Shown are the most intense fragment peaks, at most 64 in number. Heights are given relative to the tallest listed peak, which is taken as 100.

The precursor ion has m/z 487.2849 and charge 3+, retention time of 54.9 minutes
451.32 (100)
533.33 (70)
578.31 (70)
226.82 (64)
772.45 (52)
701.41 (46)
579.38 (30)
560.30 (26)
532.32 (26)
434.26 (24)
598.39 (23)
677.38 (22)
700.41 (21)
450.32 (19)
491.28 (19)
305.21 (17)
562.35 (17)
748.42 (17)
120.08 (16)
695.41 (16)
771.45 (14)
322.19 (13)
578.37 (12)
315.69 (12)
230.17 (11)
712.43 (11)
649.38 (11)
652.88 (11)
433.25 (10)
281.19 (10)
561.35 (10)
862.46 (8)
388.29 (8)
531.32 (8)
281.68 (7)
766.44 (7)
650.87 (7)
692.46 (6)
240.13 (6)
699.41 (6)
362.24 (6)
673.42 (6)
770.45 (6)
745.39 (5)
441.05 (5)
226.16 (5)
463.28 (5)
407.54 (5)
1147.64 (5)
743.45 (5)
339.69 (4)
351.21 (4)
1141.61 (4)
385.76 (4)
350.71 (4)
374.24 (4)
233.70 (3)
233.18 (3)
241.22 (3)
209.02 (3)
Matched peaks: 120.08 [F immonium], 226.16 [y1^2], 305.21 [tag ion], 362.24 [b1], 433.25 [y5-NH3^2], 451.32 [y1], 463.28 [a2], 491.28 [b2], 560.30 [b3-H2O], 578.31 [b3], 598.39 [y2], 649.38 [a4], 677.38 [b4], 695.41 [y3-NH3], 712.43 [y3], 748.42 [b5], 766.44 [y4-NH3], 862.46 [b6]
Interpretation: [TMTpro]-GESVANFK[TMTpro] (confidence 99%)
PTMs: a TMTpro tag on the N-terminus and a TMTpro tag on K8 | Chemical formula: C53[13C]14H108N12[15N]4O19 | Theoretical neutral mass: 1458.8328 Da | Mass error: +0.1 ppm | Explained intensity: 40% | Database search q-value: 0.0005 | Protein: 23S rRNA methyltransferase (Bd1632, Q6MMJ6) | Protein positions: 191-198 | Residues the ladder does not order: none

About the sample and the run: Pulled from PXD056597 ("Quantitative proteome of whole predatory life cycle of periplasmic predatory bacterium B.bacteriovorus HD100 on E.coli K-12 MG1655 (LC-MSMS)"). Sample origin: Bdellovibrio bacteriovorus HD100. Recorded for this sample: strain: HD100 and K-12 MG1655; material: cell pellet; genotype: wild type; medium: Ca/HEPES buffer. Cleavage enzyme: trypsin. Data were collected on Orbitrap Fusion Lumos.